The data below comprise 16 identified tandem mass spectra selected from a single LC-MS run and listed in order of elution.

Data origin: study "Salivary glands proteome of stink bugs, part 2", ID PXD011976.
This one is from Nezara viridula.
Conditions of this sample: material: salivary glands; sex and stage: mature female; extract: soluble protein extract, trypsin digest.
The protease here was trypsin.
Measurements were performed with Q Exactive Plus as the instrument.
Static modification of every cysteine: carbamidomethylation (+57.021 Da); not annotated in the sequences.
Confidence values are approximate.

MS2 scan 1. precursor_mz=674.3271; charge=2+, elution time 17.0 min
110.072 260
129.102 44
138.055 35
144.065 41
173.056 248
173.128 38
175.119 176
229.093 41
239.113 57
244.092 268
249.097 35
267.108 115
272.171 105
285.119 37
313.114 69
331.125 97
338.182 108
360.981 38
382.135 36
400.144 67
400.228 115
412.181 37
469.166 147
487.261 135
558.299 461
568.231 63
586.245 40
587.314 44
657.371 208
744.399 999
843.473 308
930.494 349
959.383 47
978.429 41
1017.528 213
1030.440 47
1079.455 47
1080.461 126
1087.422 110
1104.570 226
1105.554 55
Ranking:
#1 DGASSSVSVASGAPR, 0.99
PTMs: none
Intensity explained: 71%
Bond coverage: 12 of 14
Interpreted peaks: [(175.12, "y1"), (272.17, "y2"), (400.23, "y4"), (487.26, "y5"), (558.30, "y6"), (657.37, "y7"), (744.40, "y8"), (843.47, "y9"), (930.49, "y10"), (1017.53, "y11"), (1104.57, "y12"), (173.06, "b2"), (244.09, "b3"), (331.13, "b4"), (313.11, "b4-18"), (400.14, "b5-18"), (586.25, "b7-18")]

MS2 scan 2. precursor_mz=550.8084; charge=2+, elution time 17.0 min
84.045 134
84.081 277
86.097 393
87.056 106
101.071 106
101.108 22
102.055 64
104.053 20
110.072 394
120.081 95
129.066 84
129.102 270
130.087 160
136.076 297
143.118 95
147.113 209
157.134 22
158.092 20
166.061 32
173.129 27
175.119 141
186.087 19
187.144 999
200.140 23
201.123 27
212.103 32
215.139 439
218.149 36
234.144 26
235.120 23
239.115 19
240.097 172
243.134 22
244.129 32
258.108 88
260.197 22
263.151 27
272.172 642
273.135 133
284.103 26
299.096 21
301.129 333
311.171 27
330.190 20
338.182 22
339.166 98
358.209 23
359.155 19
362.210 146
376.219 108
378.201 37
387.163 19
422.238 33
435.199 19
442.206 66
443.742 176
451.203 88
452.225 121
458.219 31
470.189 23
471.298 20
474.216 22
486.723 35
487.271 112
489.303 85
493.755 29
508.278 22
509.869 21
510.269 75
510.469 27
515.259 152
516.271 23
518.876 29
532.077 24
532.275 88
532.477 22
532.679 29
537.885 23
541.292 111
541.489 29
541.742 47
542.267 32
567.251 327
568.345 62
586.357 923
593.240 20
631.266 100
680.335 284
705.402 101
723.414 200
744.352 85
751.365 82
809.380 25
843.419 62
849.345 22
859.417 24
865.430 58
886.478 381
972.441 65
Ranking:
#1 TIYHPIGTAK, 0.99
PTMs: none
Intensity explained: 58%
Bond coverage: 7 of 9
Interpreted peaks: [(147.11, "y1"), (218.15, "y2"), (376.22, "y4"), (489.30, "y5"), (586.36, "y6"), (723.41, "y7"), (362.21, "y7^2+"), (886.48, "y8"), (443.74, "y8^2+"), (215.14, "b2"), (378.20, "b3"), (515.26, "b4"), (129.10, "y1-18"), (130.09, "y1-17"), (200.14, "y2-18"), (201.12, "y2-17"), (358.21, "y4-18"), (568.35, "y6-18"), (705.40, "y7-18"), (187.14, "a2"), (235.12, "int HP"), (273.14, "int YH-28"), (301.13, "int YH"), (84.08, "immonium K-17"), (86.10, "immonium L/I"), (101.11, "immonium K"), (110.07, "immonium H"), (136.08, "immonium Y")]

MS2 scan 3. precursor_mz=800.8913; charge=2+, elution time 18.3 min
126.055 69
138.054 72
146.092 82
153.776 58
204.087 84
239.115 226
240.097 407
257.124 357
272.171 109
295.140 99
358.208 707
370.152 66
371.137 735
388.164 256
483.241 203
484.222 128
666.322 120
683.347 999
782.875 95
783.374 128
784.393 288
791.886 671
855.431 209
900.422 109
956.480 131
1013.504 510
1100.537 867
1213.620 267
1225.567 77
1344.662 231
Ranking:
#1 QQMLSGTATPNNPGGK, 0.99
PTMs: none
Intensity explained: 90%
Bond coverage: 9 of 15
Interpreted peaks: [(358.21, "y4"), (683.35, "y7"), (784.39, "y8"), (855.43, "y9"), (956.48, "y10"), (1013.50, "y11"), (1100.54, "y12"), (1213.62, "y13"), (1344.66, "y14"), (257.12, "b2"), (388.16, "b3"), (666.32, "y7-17"), (239.12, "b2-18"), (240.10, "b2-17"), (370.15, "b3-18"), (371.14, "b3-17"), (483.24, "b4-18"), (484.22, "b4-17"), (900.42, "b9-18"), (1225.57, "b12-18"), (791.89, "parent-18^2+")]

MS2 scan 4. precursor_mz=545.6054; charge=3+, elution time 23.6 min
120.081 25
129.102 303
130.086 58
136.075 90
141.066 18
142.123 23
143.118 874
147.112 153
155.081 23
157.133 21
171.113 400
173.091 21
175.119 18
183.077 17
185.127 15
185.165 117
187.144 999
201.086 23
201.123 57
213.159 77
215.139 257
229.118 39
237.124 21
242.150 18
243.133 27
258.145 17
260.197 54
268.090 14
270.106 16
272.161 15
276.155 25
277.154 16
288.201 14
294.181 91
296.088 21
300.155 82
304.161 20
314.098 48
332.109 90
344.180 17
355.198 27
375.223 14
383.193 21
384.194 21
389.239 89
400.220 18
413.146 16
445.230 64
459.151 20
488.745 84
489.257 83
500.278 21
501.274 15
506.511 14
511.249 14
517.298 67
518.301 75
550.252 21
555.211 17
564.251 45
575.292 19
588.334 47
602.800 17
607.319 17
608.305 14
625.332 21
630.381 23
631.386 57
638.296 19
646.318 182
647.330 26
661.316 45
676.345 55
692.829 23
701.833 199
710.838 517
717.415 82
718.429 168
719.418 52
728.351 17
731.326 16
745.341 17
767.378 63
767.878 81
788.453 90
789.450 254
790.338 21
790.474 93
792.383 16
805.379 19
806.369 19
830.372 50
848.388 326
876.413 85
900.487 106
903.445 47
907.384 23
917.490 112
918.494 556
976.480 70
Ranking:
#1 TLESDLKGDTSGHFK, 0.99
PTMs: none
Intensity explained: 43%
Bond coverage: 9 of 14
Interpreted peaks: [(147.11, "y1"), (294.18, "y2"), (575.29, "y5"), (676.35, "y6"), (848.39, "y8"), (976.48, "y9"), (488.75, "y9^2+"), (646.32, "y12^2+"), (710.84, "y13^2+"), (767.38, "y14^2+"), (215.14, "b2"), (344.18, "b3"), (129.10, "y1-18"), (130.09, "y1-17"), (277.15, "y2-17"), (830.37, "y8-18"), (701.83, "y13-18^2+"), (187.14, "a2"), (314.10, "int ESD-18"), (332.11, "int ESD"), (120.08, "immonium F"), (767.88, "y14^2+ isotope")]
Apparently also in the isolation window: AVEASLQLEK (2+, m/z 544.30): b2 171.11, y2 276.16, b3 300.16, y3 389.24, y4 517.30, y5 630.38, y6 717.42, y7 788.45, y8 917.49

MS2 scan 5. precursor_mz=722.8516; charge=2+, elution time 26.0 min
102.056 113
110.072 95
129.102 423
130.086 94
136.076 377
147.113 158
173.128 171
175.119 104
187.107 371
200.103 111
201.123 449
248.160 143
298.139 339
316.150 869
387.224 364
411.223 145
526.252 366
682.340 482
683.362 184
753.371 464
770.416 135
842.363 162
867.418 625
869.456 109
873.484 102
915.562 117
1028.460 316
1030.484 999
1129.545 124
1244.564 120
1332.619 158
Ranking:
#1 LSDVYNAGVDYTK, 0.99
PTMs: none
Intensity explained: 71%
Bond coverage: 10 of 12
Interpreted peaks: [(147.11, "y1"), (248.16, "y2"), (411.22, "y3"), (526.25, "y4"), (682.34, "y6"), (753.37, "y7"), (867.42, "y8"), (1030.48, "y9"), (1129.55, "y10"), (201.12, "b2"), (316.15, "b3"), (129.10, "y1-18"), (130.09, "y1-17"), (298.14, "b3-18"), (173.13, "a2"), (136.08, "immonium Y")]

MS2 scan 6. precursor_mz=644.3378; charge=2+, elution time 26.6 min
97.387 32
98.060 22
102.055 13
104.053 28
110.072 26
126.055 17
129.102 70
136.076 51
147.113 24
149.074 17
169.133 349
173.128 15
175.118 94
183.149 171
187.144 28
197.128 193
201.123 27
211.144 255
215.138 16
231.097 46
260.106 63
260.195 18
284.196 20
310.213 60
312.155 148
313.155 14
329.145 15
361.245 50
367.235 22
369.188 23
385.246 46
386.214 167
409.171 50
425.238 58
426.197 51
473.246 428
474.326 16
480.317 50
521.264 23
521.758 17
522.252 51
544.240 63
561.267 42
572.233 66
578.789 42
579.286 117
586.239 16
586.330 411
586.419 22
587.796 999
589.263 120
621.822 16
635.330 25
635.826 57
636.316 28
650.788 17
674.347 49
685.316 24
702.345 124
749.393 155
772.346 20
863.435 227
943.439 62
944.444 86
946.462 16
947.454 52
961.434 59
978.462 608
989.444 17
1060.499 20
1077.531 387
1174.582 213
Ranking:
#1 IPVDNYISPNR, 0.99
PTMs: none
Intensity explained: 82%
Bond coverage: 9 of 10
Interpreted peaks: [(175.12, "y1"), (386.21, "y3"), (473.25, "y4"), (586.33, "y5"), (749.39, "y6"), (863.44, "y7"), (978.46, "y8"), (1077.53, "y9"), (1174.58, "y10"), (587.80, "y10^2+"), (211.14, "b2"), (310.21, "b3"), (425.24, "b4"), (702.35, "b6"), (369.19, "y3-17"), (961.43, "y8-17"), (1060.50, "y9-17"), (578.79, "y10-18^2+"), (579.29, "y10-17^2+"), (522.25, "b5-17"), (685.32, "b6-17"), (183.15, "a2"), (674.35, "a6"), (635.33, "parent-18^2+"), (635.83, "parent-17^2+"), (169.13, "int PV-28"), (173.13, "int IS-28"), (197.13, "int PV"), (201.12, "int IS"), (312.16, "int PVD"), (329.15, "int VDN"), (426.20, "int PVDN"), (589.26, "int PVDNY"), (136.08, "immonium Y")]

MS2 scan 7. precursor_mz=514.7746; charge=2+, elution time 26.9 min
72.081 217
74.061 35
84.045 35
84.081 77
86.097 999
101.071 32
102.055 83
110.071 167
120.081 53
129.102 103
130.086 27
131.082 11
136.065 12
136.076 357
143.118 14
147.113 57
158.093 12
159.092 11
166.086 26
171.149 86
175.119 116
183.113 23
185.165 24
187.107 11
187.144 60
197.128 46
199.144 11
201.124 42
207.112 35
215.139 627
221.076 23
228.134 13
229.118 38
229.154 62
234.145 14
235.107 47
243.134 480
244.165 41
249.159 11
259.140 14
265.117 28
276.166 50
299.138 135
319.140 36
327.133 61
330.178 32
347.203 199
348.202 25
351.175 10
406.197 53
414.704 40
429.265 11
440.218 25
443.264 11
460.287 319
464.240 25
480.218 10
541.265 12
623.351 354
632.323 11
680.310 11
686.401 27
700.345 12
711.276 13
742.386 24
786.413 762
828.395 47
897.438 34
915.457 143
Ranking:
#1 LEYYIATR, 0.99
PTMs: none
Intensity explained: 74%
Bond coverage: 7 of 7
Interpreted peaks: [(175.12, "y1"), (276.17, "y2"), (347.20, "y3"), (460.29, "y4"), (623.35, "y5"), (786.41, "y6"), (915.46, "y7"), (243.13, "b2"), (406.20, "b3"), (158.09, "y1-17"), (259.14, "y2-17"), (330.18, "y3-17"), (443.26, "y4-17"), (897.44, "y7-18"), (215.14, "a2"), (299.14, "int YY-28"), (327.13, "int YY"), (440.22, "int YYI"), (74.06, "immonium T"), (84.05, "immonium E-18"), (86.10, "immonium L/I"), (102.06, "immonium E"), (136.08, "immonium Y")]

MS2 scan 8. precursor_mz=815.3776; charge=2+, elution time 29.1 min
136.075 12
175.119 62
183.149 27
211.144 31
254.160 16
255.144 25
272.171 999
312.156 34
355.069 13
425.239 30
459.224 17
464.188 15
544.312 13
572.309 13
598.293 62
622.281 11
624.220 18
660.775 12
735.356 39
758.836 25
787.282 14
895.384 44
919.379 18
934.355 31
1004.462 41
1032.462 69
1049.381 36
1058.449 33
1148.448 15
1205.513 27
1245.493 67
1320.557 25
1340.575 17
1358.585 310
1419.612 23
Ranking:
#1 LPVDFYCHPNDPR, 0.99
PTMs: only the fixed ones
Intensity explained: 87%
Bond coverage: 10 of 12
Interpreted peaks: [(175.12, "y1"), (272.17, "y2"), (598.29, "y5"), (735.36, "y6"), (1058.45, "y8"), (1205.51, "y9"), (660.78, "y10^2+"), (1419.61, "y11"), (758.84, "y12^2+"), (211.14, "b2"), (425.24, "b4"), (572.31, "b5"), (1032.46, "b8"), (622.28, "b10^2+"), (1358.59, "b11"), (254.16, "y2-18"), (255.14, "y2-17"), (1340.58, "b11-18"), (183.15, "a2"), (544.31, "a5"), (1004.46, "a8"), (312.16, "int PVD"), (459.22, "int PVDF"), (464.19, "int HPND"), (136.08, "immonium Y")]

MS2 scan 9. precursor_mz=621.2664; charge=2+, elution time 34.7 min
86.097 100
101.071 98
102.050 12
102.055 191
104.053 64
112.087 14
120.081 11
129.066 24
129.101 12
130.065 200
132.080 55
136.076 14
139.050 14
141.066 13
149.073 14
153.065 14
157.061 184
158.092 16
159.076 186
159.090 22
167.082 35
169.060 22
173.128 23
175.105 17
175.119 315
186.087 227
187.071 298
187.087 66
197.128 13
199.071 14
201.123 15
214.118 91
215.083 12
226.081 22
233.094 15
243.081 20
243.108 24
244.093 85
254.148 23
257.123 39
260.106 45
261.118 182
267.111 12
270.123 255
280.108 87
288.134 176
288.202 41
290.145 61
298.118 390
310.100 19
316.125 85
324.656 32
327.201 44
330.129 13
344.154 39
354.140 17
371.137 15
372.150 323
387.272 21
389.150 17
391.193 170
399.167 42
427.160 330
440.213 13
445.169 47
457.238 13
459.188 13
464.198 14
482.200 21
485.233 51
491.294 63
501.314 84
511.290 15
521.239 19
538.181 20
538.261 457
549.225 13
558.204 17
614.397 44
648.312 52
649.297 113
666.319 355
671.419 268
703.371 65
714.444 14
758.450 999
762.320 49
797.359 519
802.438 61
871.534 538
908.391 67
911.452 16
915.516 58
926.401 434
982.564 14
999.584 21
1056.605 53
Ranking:
#1 EWEMQFTDR, 0.99
PTMs: none
Intensity explained: 45%
Bond coverage: 7 of 8
Interpreted peaks: [(175.12, "y1"), (290.15, "y2"), (391.19, "y3"), (538.26, "y4"), (666.32, "y5"), (797.36, "y6"), (926.40, "y7"), (316.13, "b2"), (445.17, "b3"), (158.09, "y1-17"), (521.24, "y4-17"), (261.12, "y4-17^2+"), (648.31, "y5-18"), (649.30, "y5-17"), (324.66, "y5-18^2+"), (908.39, "y7-18"), (298.12, "b2-18"), (427.16, "b3-18"), (558.20, "b4-18"), (102.06, "a1"), (288.13, "a2"), (260.11, "int MQ"), (371.14, "int EMQ-18"), (389.15, "int EMQ"), (101.07, "immonium Q"), (104.05, "immonium M"), (112.09, "immonium R-17"), (120.08, "immonium F"), (159.09, "immonium W")]
Apparently also in the isolation window: DAGQISGLNVLR (2+, m/z 621.84): b2 187.07, b3 244.09, y2 288.20, b4 372.15, y3 387.27, b5 485.23, y4 501.31, y5 614.40, y6 671.42, y7 758.45, y8 871.53

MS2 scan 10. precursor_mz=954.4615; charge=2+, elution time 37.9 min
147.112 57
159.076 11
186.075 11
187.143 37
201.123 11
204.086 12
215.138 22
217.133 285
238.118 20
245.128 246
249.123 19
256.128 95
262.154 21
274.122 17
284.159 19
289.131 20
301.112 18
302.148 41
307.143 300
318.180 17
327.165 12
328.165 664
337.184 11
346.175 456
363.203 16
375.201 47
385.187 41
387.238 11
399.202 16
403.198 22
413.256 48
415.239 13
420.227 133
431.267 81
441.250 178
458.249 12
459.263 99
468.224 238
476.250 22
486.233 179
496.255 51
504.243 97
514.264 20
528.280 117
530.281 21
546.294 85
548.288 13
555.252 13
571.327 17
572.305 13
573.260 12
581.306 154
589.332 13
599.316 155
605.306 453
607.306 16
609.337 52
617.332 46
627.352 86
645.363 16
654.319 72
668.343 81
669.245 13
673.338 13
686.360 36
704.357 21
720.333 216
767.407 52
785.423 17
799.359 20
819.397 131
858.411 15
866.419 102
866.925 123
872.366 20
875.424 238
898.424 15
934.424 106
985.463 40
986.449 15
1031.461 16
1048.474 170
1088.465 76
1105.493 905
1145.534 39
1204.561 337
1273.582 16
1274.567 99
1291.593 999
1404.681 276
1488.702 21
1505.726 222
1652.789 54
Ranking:
#1 SAPFTISVGNDVDGQICK, 0.99
PTMs: only the fixed ones
Intensity explained: 82%
Bond coverage: 16 of 17
Interpreted peaks: [(147.11, "y1"), (307.14, "y2"), (420.23, "y3"), (548.29, "y4"), (605.31, "y5"), (720.33, "y6"), (819.40, "y7"), (934.42, "y8"), (1048.47, "y9"), (1105.49, "y10"), (1204.56, "y11"), (1291.59, "y12"), (1404.68, "y13"), (1505.73, "y14"), (1652.79, "y15"), (875.42, "y16^2+"), (159.08, "b2"), (256.13, "b3"), (403.20, "b4"), (504.24, "b5"), (617.33, "b6"), (704.36, "b7"), (1488.70, "b15"), (289.13, "y2-18"), (1088.47, "y10-17"), (1273.58, "y12-18"), (1274.57, "y12-17"), (866.42, "y16-18^2+"), (238.12, "b3-18"), (385.19, "b4-18"), (486.23, "b5-18"), (599.32, "b6-18"), (785.42, "b8-18"), (375.20, "a4"), (476.25, "a5"), (589.33, "a6"), (187.14, "int TI-28"), (201.12, "int IS"), (215.14, "int TI"), (217.13, "int PF-28"), (245.13, "int PF"), (249.12, "int FT"), (274.12, "int IC"), (301.11, "int DGQ"), (328.17, "int PFT-18"), (346.18, "int PFT"), (459.26, "int PFTI"), (546.29, "int PFTIS"), (645.36, "int PFTISV"), (866.93, "y16-18^2+ isotope")]

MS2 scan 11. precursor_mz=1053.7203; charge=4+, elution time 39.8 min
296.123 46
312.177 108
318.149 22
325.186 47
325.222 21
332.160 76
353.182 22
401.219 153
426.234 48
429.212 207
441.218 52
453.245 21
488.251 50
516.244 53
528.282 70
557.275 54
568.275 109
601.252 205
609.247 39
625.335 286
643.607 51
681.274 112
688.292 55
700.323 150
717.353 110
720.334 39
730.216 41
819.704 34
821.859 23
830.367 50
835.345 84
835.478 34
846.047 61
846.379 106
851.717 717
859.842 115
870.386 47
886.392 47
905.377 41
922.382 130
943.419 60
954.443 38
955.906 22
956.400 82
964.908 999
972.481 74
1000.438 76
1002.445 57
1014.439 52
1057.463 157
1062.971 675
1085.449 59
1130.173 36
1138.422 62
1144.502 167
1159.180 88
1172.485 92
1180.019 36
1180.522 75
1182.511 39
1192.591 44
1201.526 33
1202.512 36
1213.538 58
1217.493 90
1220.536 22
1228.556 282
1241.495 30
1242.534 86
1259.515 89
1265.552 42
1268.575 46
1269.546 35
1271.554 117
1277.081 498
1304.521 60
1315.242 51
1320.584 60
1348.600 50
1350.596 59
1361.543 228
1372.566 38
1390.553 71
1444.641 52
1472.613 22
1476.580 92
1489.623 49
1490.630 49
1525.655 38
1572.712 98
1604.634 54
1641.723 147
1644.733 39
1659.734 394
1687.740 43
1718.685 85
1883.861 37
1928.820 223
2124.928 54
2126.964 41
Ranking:
#1 AVVMSSYSFNDKDQSPPAYPVPINQDGSCGGGWVCEHR, 0.99
PTMs: only the fixed ones
Intensity explained: 76%
Bond coverage: 26 of 37
Interpreted peaks: [(312.18, "y2"), (441.22, "y3"), (601.25, "y4"), (700.32, "y5"), (886.39, "y6"), (943.42, "y7"), (1000.44, "y8"), (1057.46, "y9"), (1217.49, "y10"), (609.25, "y10^2+"), (1304.52, "y11"), (1361.54, "y12"), (681.27, "y12^2+"), (1476.58, "y13"), (1604.63, "y14"), (1718.69, "y15"), (859.84, "y15^2+"), (1928.82, "y17"), (964.91, "y17^2+"), (643.61, "y17^3+"), (1014.44, "y18^2+"), (2124.93, "y19"), (1062.97, "y19^2+"), (1144.50, "y20^2+"), (1180.02, "y21^2+"), (1228.56, "y22^2+"), (1277.08, "y23^2+"), (851.72, "y23^3+"), (1320.58, "y24^2+"), (401.22, "b4"), (488.25, "b5"), (1201.53, "b11"), (1444.64, "b13"), (1572.71, "b14"), (1659.73, "b15"), (830.37, "b15^2+"), (955.91, "y17-18^2+"), (956.40, "y17-17^2+"), (1268.58, "y23-17^2+"), (557.28, "b6-18"), (720.33, "b7-18"), (954.44, "b9-18"), (1641.72, "b15-18"), (821.86, "b15-17^2+"), (870.39, "b16-17^2+"), (318.15, "int VMS"), (325.19, "int PIN"), (332.16, "int PAY"), (353.18, "int SPPA"), (429.21, "int PPAY"), (453.25, "int PINQ"), (528.28, "int PAYPV"), (568.28, "int PINQD"), (625.34, "int PPAYPV"), (1180.52, "y21^2+ isotope")]

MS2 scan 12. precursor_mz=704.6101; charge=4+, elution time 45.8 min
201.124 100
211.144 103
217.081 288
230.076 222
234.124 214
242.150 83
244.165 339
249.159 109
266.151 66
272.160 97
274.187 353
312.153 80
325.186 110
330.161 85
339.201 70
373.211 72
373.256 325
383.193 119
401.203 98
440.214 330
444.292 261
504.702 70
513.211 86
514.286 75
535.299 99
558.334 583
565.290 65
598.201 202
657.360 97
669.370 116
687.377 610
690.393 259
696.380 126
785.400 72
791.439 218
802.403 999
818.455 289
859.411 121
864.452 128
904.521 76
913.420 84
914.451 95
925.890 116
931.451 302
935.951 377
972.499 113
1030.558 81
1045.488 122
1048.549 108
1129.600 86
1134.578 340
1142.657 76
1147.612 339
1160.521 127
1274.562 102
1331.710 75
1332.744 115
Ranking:
#1 ALSELGNLLHPSVPINDNEDENAVVR, 0.99
PTMs: none
Intensity explained: 58%
Bond coverage: 13 of 25
Interpreted peaks: [(274.19, "y2"), (373.26, "y3"), (444.29, "y4"), (558.33, "y5"), (687.38, "y6"), (802.40, "y7"), (931.45, "y8"), (1045.49, "y9"), (1160.52, "y10"), (1274.56, "y11"), (272.16, "b3"), (401.20, "b4"), (514.29, "b5"), (669.37, "y6-18"), (383.19, "b4-18"), (1030.56, "b10-18"), (657.36, "b13-18^2+"), (244.17, "a3"), (373.21, "a4"), (201.12, "int LS"), (211.14, "int PI"), (217.08, "int SE"), (230.08, "int ND"), (325.19, "int PIN"), (440.21, "int PIND")]

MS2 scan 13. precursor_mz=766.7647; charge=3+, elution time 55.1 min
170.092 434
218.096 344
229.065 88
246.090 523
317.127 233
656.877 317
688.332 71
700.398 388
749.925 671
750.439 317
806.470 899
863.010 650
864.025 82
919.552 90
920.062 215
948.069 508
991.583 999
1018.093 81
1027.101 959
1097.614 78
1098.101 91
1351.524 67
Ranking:
#1 NMASGLLLVSGPFSLNGVPLRR, 0.90
PTMs: none
Intensity explained: 83%
Bond coverage: 9 of 21
Interpreted peaks: [(656.88, "y12^2+"), (700.40, "y13^2+"), (749.93, "y14^2+"), (806.47, "y15^2+"), (863.01, "y16^2+"), (919.55, "y17^2+"), (948.07, "y18^2+"), (991.58, "y19^2+"), (1027.10, "y20^2+"), (246.09, "b2"), (317.13, "b3"), (1018.09, "y20-18^2+"), (229.07, "b2-17"), (218.10, "a2")]

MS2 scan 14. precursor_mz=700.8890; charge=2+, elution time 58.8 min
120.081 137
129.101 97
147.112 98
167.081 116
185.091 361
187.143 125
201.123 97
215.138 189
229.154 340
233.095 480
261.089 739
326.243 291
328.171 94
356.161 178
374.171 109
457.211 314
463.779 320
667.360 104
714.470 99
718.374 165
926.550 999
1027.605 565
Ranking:
#1 EMITPDILDLIK, 0.90
PTMs: none
Intensity explained: 73%
Bond coverage: 5 of 11
Interpreted peaks: [(147.11, "y1"), (714.47, "y6"), (926.55, "y8"), (463.78, "y8^2+"), (1027.61, "y9"), (261.09, "b2"), (374.17, "b3"), (129.10, "y1-18"), (356.16, "b3-18"), (457.21, "b4-18"), (233.10, "a2"), (187.14, "int IT-28"), (215.14, "int IT"), (667.36, "int PDILDL")]

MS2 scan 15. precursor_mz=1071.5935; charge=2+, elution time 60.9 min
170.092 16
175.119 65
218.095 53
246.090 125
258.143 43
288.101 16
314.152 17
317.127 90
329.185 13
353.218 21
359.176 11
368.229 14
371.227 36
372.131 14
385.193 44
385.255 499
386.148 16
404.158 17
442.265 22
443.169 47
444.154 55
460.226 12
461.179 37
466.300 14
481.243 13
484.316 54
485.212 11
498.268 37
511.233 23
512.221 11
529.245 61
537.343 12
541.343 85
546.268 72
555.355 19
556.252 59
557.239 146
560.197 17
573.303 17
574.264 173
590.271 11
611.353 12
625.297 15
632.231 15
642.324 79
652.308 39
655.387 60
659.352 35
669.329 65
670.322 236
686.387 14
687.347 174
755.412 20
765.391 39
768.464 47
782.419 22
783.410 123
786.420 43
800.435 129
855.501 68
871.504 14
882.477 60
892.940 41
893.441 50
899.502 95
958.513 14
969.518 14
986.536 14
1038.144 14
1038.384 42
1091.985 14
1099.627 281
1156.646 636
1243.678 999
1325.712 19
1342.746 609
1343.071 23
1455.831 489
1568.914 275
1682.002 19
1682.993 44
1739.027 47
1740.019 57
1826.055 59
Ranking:
#1 NMASGLLLVSGPFSLNGVPLR, 0.99
PTMs: none
Intensity explained: 87%
Bond coverage: 17 of 20
Interpreted peaks: [(175.12, "y1"), (385.26, "y3"), (484.32, "y4"), (541.34, "y5"), (655.39, "y6"), (768.46, "y7"), (855.50, "y8"), (1099.63, "y10"), (1156.65, "y11"), (1243.68, "y12"), (1342.75, "y13"), (1455.83, "y14"), (1568.91, "y15"), (1682.00, "y16"), (1739.03, "y17"), (1826.06, "y18"), (246.09, "b2"), (317.13, "b3"), (404.16, "b4"), (461.18, "b5"), (574.26, "b6"), (687.35, "b7"), (800.44, "b8"), (899.50, "b9"), (986.54, "b10"), (368.23, "y3-17"), (1325.71, "y13-17"), (386.15, "b4-18"), (443.17, "b5-18"), (444.15, "b5-17"), (556.25, "b6-18"), (557.24, "b6-17"), (669.33, "b7-18"), (670.32, "b7-17"), (782.42, "b8-18"), (783.41, "b8-17"), (882.48, "b9-17"), (969.52, "b10-17"), (218.10, "a2"), (546.27, "a6"), (659.35, "a7"), (871.50, "a9"), (258.14, "int SGL"), (371.23, "int SGLL"), (1740.02, "y17 isotope")]

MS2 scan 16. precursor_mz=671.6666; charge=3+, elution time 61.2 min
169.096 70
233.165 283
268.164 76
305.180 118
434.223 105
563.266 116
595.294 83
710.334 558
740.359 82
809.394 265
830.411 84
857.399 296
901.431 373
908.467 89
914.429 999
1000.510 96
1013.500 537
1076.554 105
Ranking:
#1 FLDEPDLAVVGFFEESAK, 0.90
PTMs: none
Intensity explained: 80%
Bond coverage: 8 of 17
Interpreted peaks: [(305.18, "y3"), (434.22, "y4"), (563.27, "y5"), (710.33, "y6"), (857.40, "y7"), (914.43, "y8"), (1013.50, "y9"), (901.43, "b8"), (1000.51, "b9"), (233.17, "a2")]